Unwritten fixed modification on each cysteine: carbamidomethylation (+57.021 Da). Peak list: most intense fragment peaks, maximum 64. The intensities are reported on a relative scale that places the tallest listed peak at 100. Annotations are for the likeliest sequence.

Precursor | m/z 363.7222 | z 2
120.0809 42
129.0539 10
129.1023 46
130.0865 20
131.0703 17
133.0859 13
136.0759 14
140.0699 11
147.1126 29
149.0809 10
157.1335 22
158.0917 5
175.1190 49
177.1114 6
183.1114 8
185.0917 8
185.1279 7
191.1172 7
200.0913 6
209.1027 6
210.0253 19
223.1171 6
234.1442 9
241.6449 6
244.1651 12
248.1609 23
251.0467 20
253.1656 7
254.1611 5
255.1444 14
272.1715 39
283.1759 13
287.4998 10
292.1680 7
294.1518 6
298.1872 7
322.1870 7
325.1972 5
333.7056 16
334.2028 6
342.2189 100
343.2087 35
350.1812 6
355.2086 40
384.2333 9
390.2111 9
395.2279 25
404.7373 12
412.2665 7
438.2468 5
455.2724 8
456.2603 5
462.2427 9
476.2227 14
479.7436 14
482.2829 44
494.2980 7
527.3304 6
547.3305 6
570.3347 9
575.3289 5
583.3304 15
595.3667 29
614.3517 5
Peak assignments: y1 +R (175.1190) | y2 +P (272.1715) | y3 +A (343.2087) | b4 (384.2333) | b5 +A (455.2724) | y1-NH3 (158.0917) | y2-H2O (254.1611) | y2-NH3 (255.1444) | y3-H2O (325.1972) | y4-NH3 (482.2829) | y4-NH3(2+) (241.6449) | b5-NH3 (438.2468) | prec-NH3(2+) (355.2086)
Matches:
1) AGVRAPR, fair

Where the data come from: The sample was prepared from Mus musculus. Recorded for this sample: material: testis lysate; time: 17-18 days postpartum; treatment: anti-DICER immunoprecipitation; extract: immunoprecipitate, on-bead trypsin digest. The proteins were cleaved with trypsin. The spectra come from Q Exactive HF-X, and fragmentation was by HCD.